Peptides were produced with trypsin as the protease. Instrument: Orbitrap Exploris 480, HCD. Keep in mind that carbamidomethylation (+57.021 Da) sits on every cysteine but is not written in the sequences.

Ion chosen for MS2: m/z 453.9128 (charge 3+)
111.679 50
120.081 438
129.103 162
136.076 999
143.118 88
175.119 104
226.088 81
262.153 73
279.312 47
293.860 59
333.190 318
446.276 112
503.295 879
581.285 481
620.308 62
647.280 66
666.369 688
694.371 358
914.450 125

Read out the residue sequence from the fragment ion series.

The 3+ precursor at m/z 453.9128 corresponds to a neutral mass of 1358.717 Da.

Beginning at water plus a proton (19.018), read the y ions from the C-terminus:
y1 175.119: +156.101 = R
y2 262.153: +87.034 = S
y3 333.190: +71.037 = A
y4 446.276: +113.086 = L/I
y5 503.295: +57.019 = G
y6 666.369: +163.074 = Y
The gap from the last y ion to the whole peptide (MH+) is 693.35, which corresponds to a gap (residues unknown)

From a start of one proton (1.007), the b ions read from the N-terminal end:
b? 581.285: +580.278 = a gap (residues unknown)
b? 694.371: +113.086 = L/I
b? 914.450: +220.079 = a mass that would fit G + Y

The steps fix [580.278 Da]LYGLASR, where a mass stands for residues that they leave open. Leu and Ile weigh the same, so both are written L.

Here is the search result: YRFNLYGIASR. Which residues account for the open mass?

YRFN accounts for the 580.278 gap (calc. 580.276).
Its calculated mass is 1358.710 Da, and the precursor gives 1358.717.

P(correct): 0.99
What each peak is: 120.081 immonium F, 136.076 immonium Y, 175.119 y1, 262.153 y2, 333.190 y3, 446.276 y4, 503.295 y5, 581.285 b4, 666.369 y6, 694.371 b5, 914.450 b7